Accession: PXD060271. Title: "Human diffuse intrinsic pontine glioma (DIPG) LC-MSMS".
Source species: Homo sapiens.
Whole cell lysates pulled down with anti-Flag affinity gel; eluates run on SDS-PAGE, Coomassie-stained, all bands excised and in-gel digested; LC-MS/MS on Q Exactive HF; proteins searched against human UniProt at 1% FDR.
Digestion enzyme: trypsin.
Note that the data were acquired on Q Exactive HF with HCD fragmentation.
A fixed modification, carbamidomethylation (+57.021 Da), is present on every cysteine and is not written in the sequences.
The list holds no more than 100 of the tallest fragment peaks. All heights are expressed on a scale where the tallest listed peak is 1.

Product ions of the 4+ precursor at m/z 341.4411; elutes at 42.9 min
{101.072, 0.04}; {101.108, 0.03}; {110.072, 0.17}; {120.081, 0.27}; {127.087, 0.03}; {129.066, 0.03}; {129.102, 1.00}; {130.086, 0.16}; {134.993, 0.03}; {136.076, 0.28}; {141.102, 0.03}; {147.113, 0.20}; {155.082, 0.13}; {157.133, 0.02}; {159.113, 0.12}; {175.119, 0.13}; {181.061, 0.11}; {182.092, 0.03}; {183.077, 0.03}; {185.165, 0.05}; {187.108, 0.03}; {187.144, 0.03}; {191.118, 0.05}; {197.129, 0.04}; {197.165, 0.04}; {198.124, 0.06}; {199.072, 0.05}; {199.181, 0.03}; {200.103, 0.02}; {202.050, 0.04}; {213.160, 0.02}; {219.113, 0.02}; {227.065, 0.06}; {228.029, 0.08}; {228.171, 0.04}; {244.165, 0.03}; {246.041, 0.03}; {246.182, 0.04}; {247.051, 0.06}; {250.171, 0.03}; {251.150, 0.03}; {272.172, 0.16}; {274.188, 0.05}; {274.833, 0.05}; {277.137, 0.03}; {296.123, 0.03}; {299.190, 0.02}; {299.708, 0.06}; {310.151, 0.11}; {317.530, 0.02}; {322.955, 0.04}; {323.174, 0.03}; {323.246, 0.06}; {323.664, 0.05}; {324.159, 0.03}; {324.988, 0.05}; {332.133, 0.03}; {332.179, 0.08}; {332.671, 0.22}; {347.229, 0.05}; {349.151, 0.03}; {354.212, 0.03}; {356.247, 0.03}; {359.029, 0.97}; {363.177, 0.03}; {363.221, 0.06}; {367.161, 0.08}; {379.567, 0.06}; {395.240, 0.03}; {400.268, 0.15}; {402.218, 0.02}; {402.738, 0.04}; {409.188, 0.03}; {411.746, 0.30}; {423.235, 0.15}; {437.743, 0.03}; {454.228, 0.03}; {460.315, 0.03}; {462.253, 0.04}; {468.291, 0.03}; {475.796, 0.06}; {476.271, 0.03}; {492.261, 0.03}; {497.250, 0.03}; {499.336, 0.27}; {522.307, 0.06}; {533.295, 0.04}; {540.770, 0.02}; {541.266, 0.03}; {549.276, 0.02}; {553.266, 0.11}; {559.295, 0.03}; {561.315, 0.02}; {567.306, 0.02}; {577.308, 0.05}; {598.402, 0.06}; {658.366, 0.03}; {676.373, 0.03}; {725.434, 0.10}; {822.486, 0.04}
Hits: {"(pyro)-EDSVKPGAHLTVK": 0.70}
Observed mass: 1361.735 Da
Fragment ions:
147.113: y1
246.182: y2
347.229: y3
460.315: y4
299.190: y5^2
725.434: y7
363.221: y7^2
822.486: y8
411.746: y8^2
274.833: y8^3
475.796: y9^2
317.530: y9^3
379.567: y11^3
227.065: b2
541.266: b5
559.295: b11^2
129.102: y1-H2O
130.086: y1-NH3
228.171: y2-H2O
354.212: y7-H2O^2
402.738: y8-H2O^2
199.072: a2
101.108: imm. K
110.072: imm. H